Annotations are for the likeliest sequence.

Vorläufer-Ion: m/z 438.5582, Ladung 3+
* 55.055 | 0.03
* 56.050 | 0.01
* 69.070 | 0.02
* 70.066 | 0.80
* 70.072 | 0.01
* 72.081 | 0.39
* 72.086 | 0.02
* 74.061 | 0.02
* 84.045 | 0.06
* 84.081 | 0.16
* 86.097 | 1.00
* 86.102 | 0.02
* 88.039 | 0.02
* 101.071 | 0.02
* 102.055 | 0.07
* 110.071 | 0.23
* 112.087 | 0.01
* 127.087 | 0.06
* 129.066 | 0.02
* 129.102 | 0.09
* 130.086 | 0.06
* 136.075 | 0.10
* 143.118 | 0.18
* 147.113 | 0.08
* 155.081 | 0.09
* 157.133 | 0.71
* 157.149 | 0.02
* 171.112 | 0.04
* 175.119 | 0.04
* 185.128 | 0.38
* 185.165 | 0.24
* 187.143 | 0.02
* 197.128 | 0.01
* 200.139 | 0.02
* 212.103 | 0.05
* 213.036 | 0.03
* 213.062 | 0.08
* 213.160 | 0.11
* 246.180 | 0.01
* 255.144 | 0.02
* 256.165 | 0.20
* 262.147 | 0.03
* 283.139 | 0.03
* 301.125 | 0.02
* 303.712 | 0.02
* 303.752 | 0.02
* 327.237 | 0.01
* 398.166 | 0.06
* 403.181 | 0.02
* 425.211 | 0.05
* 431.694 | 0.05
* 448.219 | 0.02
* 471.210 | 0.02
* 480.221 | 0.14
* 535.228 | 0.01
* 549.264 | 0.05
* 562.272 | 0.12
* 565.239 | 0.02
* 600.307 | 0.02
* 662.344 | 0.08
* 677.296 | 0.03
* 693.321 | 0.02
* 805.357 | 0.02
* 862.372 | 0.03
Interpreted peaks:
y1 +R 175.119
y2 +S 262.147
y3 +Y 425.211
y4 +H 562.272
y5 +D 677.296
y7 +GA 805.357
y7++ 403.181
y8 +G 862.372
y8++ 431.694
y9++ +P 480.221
b2 +AI 185.128
b3 +A 256.165
y9-H2O++ 471.210
a2 157.133
internal GA-CO 101.071
internal PG-CO 127.087
internal GA 129.066
internal AV-CO 143.118
internal PG 155.081
internal AV 171.112
internal VP 197.128
internal PGG 212.103
internal PGGA 283.139
internal PGGAD 398.166
internal PGGADH 535.228
P immonium 70.066
V immonium 72.081
L/I immonium 86.097
D immonium 88.039
H immonium 110.071
R-NH3 immonium 112.087
Y immonium 136.075
Candidate: AIAVPGGADHYSR (99%)
PTMs: none
Molecular formula: C57H88N18O18
Calculated mass: 1312.6524 Da
Explained intensity: 77%
Cleavages seen: 10 of 12
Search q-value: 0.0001
Taxon: Fructobacillus tropaeoli
Measured neutral mass: 1312.653 Da

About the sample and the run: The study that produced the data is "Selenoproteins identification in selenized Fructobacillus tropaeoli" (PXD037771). The sample was obtained from Fructobacillus tropaeoli. The enzyme used for digestion was trypsin. Instrument and fragmentation method: Q Exactive HF, HCD.